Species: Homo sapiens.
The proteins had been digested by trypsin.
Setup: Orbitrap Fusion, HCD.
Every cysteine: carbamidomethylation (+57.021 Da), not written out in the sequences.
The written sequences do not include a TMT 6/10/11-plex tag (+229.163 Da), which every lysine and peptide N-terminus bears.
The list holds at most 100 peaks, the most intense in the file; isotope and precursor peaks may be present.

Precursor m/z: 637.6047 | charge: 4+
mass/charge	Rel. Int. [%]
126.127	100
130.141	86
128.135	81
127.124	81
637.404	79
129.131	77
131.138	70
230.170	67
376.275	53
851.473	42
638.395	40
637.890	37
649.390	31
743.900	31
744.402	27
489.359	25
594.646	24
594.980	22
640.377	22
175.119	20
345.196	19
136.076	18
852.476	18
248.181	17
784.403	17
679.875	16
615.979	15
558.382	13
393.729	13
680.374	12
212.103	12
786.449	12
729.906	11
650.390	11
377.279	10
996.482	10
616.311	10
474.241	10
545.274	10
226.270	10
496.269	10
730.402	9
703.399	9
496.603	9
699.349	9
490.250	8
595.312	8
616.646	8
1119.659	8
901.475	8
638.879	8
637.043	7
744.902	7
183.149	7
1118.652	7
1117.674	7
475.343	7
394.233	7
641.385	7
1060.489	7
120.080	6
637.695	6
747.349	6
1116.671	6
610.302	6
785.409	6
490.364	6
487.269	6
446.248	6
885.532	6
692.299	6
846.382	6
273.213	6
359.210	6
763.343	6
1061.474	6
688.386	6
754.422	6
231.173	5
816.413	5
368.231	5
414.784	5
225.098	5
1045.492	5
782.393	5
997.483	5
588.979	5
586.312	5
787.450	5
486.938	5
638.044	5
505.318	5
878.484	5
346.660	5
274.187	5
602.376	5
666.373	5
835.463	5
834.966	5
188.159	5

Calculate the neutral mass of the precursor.
The value is 2546.390 Da, the product of (m/z − 1.00728) and 4.

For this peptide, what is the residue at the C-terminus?
Arginine, written R.

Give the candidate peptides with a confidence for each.
DPVQDHRPLAQPLPNPSAPLR
ID confidence: confident, 99%

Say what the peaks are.
126.127 is reporter | 127.124 is reporter | 128.135 is reporter | 129.131 is reporter | 130.141 is reporter | 131.138 is reporter | 175.119 is y1 | 230.170 is whole tag | 231.173 is whole tag isotope | 345.196 is b1 | 368.231 is y3-NH3 | 496.269 is b11 3+ | 496.603 is b11 3+ isotope | 640.377 is y6 | 641.385 is y6 isotope | 679.875 is b10 2+ | 680.374 is b10 2+ isotope | 743.900 is b11 2+ | 744.402 is b11 2+ isotope | 744.902 is b11 2+ 2nd isotope | 754.422 is y7 | 784.403 is b5 | 785.409 is b5 isotope | 851.473 is y8 | 852.476 is y8 isotope

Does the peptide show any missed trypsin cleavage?
No missed sites.

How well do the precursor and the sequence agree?
The error is -0.9 ppm relative to the theoretical m/z of 637.6053.

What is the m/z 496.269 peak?
That's b11 3+ at m/z 496.269, in other words the first 11 residues (DPVQDHRPLAQ), charge 3+.

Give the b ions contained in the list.
b1, b5, b10 and b11.